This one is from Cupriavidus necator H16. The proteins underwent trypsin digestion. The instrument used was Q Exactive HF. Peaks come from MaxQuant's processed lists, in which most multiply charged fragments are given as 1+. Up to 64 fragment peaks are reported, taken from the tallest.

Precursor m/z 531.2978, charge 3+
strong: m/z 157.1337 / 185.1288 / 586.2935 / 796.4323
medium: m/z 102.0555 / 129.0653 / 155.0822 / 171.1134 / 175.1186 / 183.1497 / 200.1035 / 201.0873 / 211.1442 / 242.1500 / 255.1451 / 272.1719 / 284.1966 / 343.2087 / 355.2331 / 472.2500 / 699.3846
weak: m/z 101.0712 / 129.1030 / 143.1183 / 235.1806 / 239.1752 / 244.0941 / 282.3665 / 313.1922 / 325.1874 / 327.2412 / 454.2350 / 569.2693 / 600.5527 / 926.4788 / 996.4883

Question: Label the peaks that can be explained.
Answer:
101.07: internal-GA-CO
102.06: Imm-E
129.07: internal-GA
143.12: internal-VA-CO
157.13: a2
171.11: internal-VA
175.12: y1
183.15: internal-PL-CO
185.13: b2
200.10: internal-GAA
201.09: internal-AE
211.14: internal-PL
242.15: internal-ALG
244.09: internal-NE
255.15: y2-NH3
272.17: y2
284.20: b3
325.19: internal-PLN
327.24: a4
343.21: y3
355.23: b4
454.24: y4-H2O
472.25: y4
569.27: y5-NH3
586.29: y5
699.38: y6
796.43: y7

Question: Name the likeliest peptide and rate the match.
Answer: ALVALGAAEPLNEAPR (secure, 99%)

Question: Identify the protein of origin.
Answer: Cobalamin adenosyltransferase (H16_A3090, Q0K756), residues 134 to 149.

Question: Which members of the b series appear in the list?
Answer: b2, b3 and b4.

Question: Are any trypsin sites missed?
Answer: No missed sites.